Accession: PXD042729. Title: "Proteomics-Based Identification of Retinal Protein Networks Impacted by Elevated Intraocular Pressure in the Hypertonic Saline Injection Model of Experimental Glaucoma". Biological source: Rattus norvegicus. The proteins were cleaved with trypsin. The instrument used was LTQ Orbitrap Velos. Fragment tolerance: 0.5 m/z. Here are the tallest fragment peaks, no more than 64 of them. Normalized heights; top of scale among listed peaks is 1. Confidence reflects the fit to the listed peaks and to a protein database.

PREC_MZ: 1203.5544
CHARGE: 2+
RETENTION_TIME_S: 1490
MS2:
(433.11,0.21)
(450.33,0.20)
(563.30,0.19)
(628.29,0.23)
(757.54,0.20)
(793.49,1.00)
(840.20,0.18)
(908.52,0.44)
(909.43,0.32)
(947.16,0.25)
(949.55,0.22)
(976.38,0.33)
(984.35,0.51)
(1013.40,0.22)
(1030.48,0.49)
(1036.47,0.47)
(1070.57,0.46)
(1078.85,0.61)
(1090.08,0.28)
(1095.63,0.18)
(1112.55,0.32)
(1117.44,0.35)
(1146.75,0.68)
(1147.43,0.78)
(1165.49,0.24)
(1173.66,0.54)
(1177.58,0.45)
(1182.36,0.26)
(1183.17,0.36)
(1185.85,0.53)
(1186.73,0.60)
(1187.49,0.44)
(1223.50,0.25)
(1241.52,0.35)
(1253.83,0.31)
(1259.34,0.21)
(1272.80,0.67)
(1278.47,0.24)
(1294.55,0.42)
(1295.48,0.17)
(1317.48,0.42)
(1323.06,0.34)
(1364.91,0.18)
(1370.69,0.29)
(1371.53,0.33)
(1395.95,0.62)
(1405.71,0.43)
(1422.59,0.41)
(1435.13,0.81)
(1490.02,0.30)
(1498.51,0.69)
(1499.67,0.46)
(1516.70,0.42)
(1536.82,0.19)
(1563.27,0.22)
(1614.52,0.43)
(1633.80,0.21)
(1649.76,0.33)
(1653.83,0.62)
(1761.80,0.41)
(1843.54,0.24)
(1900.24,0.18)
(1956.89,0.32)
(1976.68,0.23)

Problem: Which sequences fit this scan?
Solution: LHMDMENLQEEKDTEISSTR
How sure: 99%

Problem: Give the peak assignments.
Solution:
433.11 y4-17
450.33 y4
563.30 y5
628.29 b5
757.54 b6
793.49 y7
908.52 y8
909.43 y8+i
984.35 b8
1013.40 y17^2 or b17-18^2
1036.47 y9
1078.85 y18^2
1095.63 b9-17
1112.55 b9
1165.49 y10
1223.50 b10-18
1241.52 b10
1294.55 y11
1295.48 y11+i
1370.69 b11
1422.59 y12
1498.51 b12
1499.67 b12+i
1649.76 y14
1843.54 b15
1956.89 b16

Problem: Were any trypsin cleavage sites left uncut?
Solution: Missed sites: 1, after K12.